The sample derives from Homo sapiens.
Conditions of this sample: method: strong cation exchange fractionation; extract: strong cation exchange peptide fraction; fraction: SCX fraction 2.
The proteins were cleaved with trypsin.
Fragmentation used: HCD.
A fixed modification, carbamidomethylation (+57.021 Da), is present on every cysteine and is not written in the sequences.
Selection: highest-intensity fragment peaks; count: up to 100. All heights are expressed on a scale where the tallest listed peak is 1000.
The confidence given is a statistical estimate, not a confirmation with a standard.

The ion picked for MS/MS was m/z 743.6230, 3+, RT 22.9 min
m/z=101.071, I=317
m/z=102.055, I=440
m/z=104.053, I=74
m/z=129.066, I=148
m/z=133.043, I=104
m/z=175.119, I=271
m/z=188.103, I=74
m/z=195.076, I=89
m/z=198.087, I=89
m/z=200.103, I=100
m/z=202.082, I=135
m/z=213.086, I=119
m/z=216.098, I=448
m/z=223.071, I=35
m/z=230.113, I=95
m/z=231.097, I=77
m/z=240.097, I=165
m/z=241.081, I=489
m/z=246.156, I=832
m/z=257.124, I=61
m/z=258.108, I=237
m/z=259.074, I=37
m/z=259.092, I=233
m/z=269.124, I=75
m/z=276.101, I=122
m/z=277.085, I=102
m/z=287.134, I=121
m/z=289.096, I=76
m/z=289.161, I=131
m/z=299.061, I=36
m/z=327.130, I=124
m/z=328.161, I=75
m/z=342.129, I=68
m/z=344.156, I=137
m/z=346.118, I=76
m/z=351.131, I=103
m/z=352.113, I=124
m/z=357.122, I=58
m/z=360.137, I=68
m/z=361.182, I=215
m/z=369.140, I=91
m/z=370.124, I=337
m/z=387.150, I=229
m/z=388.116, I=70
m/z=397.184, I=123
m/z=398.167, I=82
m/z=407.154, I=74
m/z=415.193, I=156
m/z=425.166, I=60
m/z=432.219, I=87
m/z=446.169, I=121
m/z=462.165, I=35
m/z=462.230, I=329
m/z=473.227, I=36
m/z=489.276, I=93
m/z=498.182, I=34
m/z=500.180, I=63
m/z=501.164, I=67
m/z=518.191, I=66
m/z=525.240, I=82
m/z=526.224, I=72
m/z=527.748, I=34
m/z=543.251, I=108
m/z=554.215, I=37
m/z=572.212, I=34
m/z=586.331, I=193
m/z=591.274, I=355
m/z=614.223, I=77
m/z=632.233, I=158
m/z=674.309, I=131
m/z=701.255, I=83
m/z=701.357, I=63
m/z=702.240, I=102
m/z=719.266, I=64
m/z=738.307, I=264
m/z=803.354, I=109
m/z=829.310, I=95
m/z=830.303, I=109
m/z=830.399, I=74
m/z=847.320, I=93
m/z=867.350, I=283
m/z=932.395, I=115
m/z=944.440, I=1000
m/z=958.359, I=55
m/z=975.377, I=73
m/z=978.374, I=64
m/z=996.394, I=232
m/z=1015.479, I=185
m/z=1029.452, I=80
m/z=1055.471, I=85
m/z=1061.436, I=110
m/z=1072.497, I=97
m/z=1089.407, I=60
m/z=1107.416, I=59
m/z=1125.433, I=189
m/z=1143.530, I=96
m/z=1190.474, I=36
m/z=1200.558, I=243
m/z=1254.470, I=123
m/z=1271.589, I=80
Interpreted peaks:
- y1, 175.119
- y2, 246.156
- y3, 361.182
- y4, 462.230
- y5, 591.274
- y6, 738.307
- y7, 867.350
- y8, 996.394
- y9, 1125.433
- y10, 1254.470
- b2, 258.108
- b3, 387.150
- b4, 518.191
- b5, 632.233
- b6, 719.266
- b7, 847.320
- b8, 975.377
- y3-NH3, 344.156
- y5-H2O(2+), 287.134
- y6-CH4SO, 674.309
- y7-CH4SO, 803.354
- y8-CH4SO, 932.395
- y8-H2O, 978.374
- y9-CH4SO, 1061.436
- y9-H2O, 1107.416
- y9-H2O(2+), 554.215
- y10-CH4SO, 1190.474
- b2-H2O, 240.097
- b2-NH3, 241.081
- b3-H2O, 369.140
- b3-NH3, 370.124
- b4-H2O, 500.180
- b4-NH3, 501.164
- b5-H2O, 614.223
- b6-H2O, 701.255
- b6-NH3, 702.240
- b7-H2O, 829.310
- b7-NH3, 830.303
- b8-NH3, 958.359
- a1, 101.071
- a2, 230.113
- int NS, 202.082
- int ET-H2O, 213.086
- int ET, 231.097
- int QQ, 257.124
- int EM(+15.99)-H2O, 259.074
- int EE, 259.092
- int EM(+15.99), 277.085
- int EMNS, 462.165
- E immonium, 102.055
- M immonium, 104.053
What it could be: {"QEEMNSQQEEEEM(+15.99)ETDAR": "near certain, 99%"}
Elemental formula: C84H133N25O42S2
Theoretical neutral mass: 2227.8481 Da
Precursor mass error: -0.4 ppm
Explained intensity: 59%
Source protein: Splicing factor 3B subunit 2 (SF3B2, Q13435)
Position in protein: 284-301
Protein's organism: Homo sapiens
Measured neutral mass: 2227.847 Da
Another precursor seems to contribute: NTAGAQPQDDSIGGR (2+), giving b2 216.098, y3 289.161, b5 415.193, y5 489.276, b6 543.251, y9 944.440, y10 1072.497, y11 1143.530, y12 1200.558, y13 1271.589